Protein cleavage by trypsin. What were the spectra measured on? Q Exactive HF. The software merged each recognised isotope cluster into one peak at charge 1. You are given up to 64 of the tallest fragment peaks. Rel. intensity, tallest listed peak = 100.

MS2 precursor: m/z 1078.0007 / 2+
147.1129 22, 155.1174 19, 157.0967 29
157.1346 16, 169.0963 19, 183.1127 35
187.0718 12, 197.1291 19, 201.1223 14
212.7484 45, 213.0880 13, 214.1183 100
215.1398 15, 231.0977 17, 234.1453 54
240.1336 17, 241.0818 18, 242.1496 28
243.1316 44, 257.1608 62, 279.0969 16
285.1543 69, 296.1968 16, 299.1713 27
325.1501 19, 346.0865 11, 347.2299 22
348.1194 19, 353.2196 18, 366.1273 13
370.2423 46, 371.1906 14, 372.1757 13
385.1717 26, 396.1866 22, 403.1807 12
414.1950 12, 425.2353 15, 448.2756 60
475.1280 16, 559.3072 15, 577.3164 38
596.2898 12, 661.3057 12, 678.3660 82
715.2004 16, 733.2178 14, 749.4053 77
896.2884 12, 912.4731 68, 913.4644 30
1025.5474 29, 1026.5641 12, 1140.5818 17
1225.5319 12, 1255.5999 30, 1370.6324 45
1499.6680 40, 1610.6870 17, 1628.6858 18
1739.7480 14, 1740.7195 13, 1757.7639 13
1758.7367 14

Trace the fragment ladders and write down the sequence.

With a charge of 2+, the precursor at m/z 1078.0007 amounts to 2153.987 Da as a neutral molecule.

y series, reading in from the C-terminus, initial value water plus a proton (19.018):
y1 147.1129: +128.0951 = K
y2 234.1453: +87.0324 = S
y3 347.2299: +113.0846 = L/I
y4 448.2756: +101.0457 = T
y5 577.3164: +129.0408 = E
y6 678.3660: +101.0496 = T
y7 749.4053: +71.0393 = A
y8 912.4731: +163.0678 = Y
y9 1025.5474: +113.0743 = L/I
y10 1140.5818: +115.0344 = D
y11 1255.5999: +115.0181 = D
y12 1370.6324: +115.0325 = D
y13 1499.6680: +129.0356 = E
y15 1757.7639: +258.0959 = a gap consistent with E + E
From: last y ion; to: whole peptide (MH+); difference: 397.23 = a gap, not read here

The b-ion series, read from the N-terminus, with a start of 1.007 (one proton):
b? 157.0967: +156.0894 = a gap that may be R, or G + V (this step gives no order)
b? 214.1183: +57.0216 = G
b? 285.1543: +71.0360 = A

Joining the ladders at b 285.1543 and y 1757.7639: 113.08 = L/I

Together the steps give [156.0894 Da]GAL[258.0959 Da]EDDDLYATETLSK, with each open stretch written as its mass. L stands for leucine or isoleucine, which have the same mass.

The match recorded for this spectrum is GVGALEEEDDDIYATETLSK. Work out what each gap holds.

- GV: calculated 156.090, observed 156.0894
- EE: calculated 258.085, observed 258.0959
Whole peptide: calculated 2153.985 Da, measured 2153.987.

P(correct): 99%
Explained peaks:
m/z 147.1129: y1
m/z 234.1453: y2
m/z 347.2299: y3
m/z 448.2756: y4
m/z 577.3164: y5
m/z 678.3660: y6
m/z 749.4053: y7
m/z 912.4731: y8
m/z 1025.5474: y9
m/z 1140.5818: y10
m/z 1255.5999: y11
m/z 1370.6324: y12
m/z 1499.6680: y13
m/z 1628.6858: y14
m/z 1757.7639: y15
m/z 157.0967: b2
m/z 214.1183: b3
m/z 285.1543: b4
m/z 559.3072: y5-H2O
m/z 1610.6870: y14-H2O
m/z 1739.7480: y15-H2O
m/z 1740.7195: y15-NH3
m/z 1225.5319: b12-H2O
m/z 257.1608: a4
m/z 183.1127: internal LS-H2O
m/z 197.1291: internal TL-H2O
m/z 201.1223: internal LS
m/z 213.0880: internal TE-H2O
m/z 215.1398: internal TL
m/z 231.0977: internal TE
m/z 242.1496: internal GAL
m/z 243.1316: internal LE
m/z 346.0865: internal DDD
m/z 371.1906: internal GALE
m/z 372.1757: internal LEE
m/z 403.1807: internal ATET
m/z 475.1280: internal EDDD